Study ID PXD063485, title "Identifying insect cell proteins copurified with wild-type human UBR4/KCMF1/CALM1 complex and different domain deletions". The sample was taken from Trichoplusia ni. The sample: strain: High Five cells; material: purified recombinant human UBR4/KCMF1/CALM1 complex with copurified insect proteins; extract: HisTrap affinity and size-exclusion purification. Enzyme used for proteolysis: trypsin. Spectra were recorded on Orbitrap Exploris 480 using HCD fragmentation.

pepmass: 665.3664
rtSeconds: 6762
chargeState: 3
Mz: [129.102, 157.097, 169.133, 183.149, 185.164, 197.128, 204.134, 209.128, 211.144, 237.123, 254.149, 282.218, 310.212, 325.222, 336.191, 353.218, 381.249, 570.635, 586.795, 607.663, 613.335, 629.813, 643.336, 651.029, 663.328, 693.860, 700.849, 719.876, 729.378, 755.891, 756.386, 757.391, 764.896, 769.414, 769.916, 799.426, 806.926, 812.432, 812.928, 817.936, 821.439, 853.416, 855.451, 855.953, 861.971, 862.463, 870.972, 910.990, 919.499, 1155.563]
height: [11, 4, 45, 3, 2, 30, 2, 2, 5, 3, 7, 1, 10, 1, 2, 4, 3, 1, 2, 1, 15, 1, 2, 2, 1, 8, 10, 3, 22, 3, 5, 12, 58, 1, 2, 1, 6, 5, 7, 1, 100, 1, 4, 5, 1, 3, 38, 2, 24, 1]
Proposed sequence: [Carbamyl]-LPVIAATIYRNTYRDGK
Reliability: fair, 75%
Competing matches: something unlisted (speculative, 25%)
Observed mass: 1993.077 Da
Explained peaks:
m/z 204.13: y2+
m/z 853.42: y7+
m/z 586.80: y9++
m/z 643.34: y10++
m/z 693.86: y11++
m/z 729.38: y12++
m/z 764.90: y13++
m/z 821.44: y14++
m/z 870.97: y15++
m/z 919.50: y16++
m/z 613.34: y16+++
m/z 157.10: b1+
m/z 254.15: b2+
m/z 353.22: b3+
m/z 1155.56: y9-NH3+
m/z 755.89: y13-H2O++
m/z 756.39: y13-NH3++
m/z 812.43: y14-H2O++
m/z 812.93: y14-NH3++
m/z 861.97: y15-H2O++
m/z 862.46: y15-NH3++
m/z 910.99: y16-NH3++
m/z 129.10: a1+
m/z 325.22: a3+
m/z 169.13: int. PV-CO
m/z 197.13: int. PV
m/z 310.21: int. PVI
m/z 381.25: int. PVIA